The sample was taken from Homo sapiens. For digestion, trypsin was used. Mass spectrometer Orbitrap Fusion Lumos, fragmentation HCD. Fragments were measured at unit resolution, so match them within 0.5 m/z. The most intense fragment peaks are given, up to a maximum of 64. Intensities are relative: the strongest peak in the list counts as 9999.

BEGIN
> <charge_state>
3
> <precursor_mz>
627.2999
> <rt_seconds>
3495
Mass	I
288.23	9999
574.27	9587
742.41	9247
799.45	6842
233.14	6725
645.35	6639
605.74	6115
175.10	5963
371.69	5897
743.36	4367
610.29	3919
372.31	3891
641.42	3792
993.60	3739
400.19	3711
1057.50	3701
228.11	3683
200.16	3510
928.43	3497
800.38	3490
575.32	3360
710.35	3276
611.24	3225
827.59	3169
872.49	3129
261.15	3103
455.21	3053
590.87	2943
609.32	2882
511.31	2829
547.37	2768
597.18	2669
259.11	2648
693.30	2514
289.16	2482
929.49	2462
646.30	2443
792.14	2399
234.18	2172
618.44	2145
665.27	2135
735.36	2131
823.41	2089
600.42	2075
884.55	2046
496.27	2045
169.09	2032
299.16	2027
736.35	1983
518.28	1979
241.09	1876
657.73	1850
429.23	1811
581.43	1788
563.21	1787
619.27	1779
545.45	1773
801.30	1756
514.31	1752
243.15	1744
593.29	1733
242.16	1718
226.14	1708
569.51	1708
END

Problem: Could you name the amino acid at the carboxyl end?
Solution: Arginine (R)

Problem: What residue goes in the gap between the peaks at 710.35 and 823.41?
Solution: The match is leucine or isoleucine (L/I): gap 113.06, residue mass 113.08.

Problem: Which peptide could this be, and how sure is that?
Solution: FLGDNYLEEGPAGNDIR 99%

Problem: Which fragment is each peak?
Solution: 175.10: y1, 288.23: y2, 259.11: y4++, 574.27: y5, 645.35: y6, 742.41: y7, 371.69: y7++, 799.45: y8, 400.19: y8++, 928.43: y9, 1057.50: y10, 261.15: b2, 547.37: b5, 710.35: b6, 823.41: b7, 618.44: b11++, 243.15: b2-H2O, 693.30: b6-NH3, 609.32: b11-H2O++, 233.14: a2, 575.32: y5 isotope, 646.30: y6 isotope, 743.36: y7 isotope, 800.38: y8 isotope, 929.49: y9 isotope

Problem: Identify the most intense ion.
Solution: The peak at m/z 288.23 is y2: the last 2 residues (IR), charge 1+.

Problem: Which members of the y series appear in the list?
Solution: y1, y2, y4, y5, y6, y7, y8, y9 and y10.